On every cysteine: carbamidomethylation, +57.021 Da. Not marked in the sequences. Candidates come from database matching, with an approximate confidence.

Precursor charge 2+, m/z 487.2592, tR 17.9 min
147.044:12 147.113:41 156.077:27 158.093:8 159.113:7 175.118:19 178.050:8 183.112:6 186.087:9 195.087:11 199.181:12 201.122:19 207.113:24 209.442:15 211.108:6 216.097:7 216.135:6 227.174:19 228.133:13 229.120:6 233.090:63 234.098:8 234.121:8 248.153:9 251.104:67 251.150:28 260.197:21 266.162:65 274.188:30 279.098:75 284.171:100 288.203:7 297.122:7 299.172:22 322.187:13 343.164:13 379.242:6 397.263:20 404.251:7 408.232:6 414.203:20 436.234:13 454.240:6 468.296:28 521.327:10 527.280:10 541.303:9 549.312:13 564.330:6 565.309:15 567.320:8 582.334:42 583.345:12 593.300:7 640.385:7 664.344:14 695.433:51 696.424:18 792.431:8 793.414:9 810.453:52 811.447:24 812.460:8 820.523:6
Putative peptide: YDLNALHK (very high)
Formula: C44H68N12O13
Precursor error: +1.0 ppm
Ions assigned: y1 147.11; internal NA-CO 158.09; internal NA 186.09; internal DL-CO 201.12; internal LN 228.13; internal DL 229.12; a2 251.10; internal LH 251.15; y2-H2O 266.16; b2 279.10; y2 284.17; internal LNA 299.17; internal ALH 322.19; y3-H2O 379.24; y3 397.26; b7²⁺ 414.20; y4 468.30; y5-NH3 565.31; y5 582.33; y6 695.43; y7-H2O 792.43; y7-NH3 793.41; y7 810.45

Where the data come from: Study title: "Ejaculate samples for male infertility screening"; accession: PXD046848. The sample analysed here came from Homo sapiens. The sample: material: seminal plasma; clinical group: healthy normozoospermic fertile. Protein cleavage by trypsin. Spectra from Q Exactive HF.